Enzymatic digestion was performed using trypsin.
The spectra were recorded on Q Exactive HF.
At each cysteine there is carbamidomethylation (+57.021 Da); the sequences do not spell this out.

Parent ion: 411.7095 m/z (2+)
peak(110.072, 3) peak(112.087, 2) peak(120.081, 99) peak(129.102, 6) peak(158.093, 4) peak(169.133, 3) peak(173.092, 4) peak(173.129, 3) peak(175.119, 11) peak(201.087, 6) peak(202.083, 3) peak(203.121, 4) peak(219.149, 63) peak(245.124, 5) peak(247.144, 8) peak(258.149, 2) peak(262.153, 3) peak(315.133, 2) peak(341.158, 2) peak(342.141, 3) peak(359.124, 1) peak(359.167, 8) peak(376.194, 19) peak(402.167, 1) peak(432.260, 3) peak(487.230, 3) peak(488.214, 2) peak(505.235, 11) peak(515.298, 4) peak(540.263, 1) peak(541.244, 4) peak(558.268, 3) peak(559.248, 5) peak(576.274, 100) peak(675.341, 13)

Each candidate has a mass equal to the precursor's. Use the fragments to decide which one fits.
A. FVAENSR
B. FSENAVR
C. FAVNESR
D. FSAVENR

A = FVAENSR. Matches (b and y ions) = 7 for A, 2 for B, 4 for C and 2 for D.

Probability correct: 99%
Annotated peaks:
m/z 576.274: y5
m/z 120.081: immonium F
m/z 219.149: a2
m/z 376.194: y3
m/z 675.341: y6
m/z 175.119: y1
m/z 505.235: y4
m/z 247.144: b2
m/z 359.167: y3-NH3
m/z 201.087: int. AE
m/z 559.248: y5-NH3
m/z 245.124: y2-NH3
m/z 173.092: int. AE-CO
m/z 158.093: y1-NH3
m/z 558.268: y5-H2O
m/z 202.083: int. NS
m/z 487.230: y4-H2O
m/z 262.153: y2
m/z 315.133: int. AEN
m/z 112.087: immonium R-NH3
m/z 488.214: y4-NH3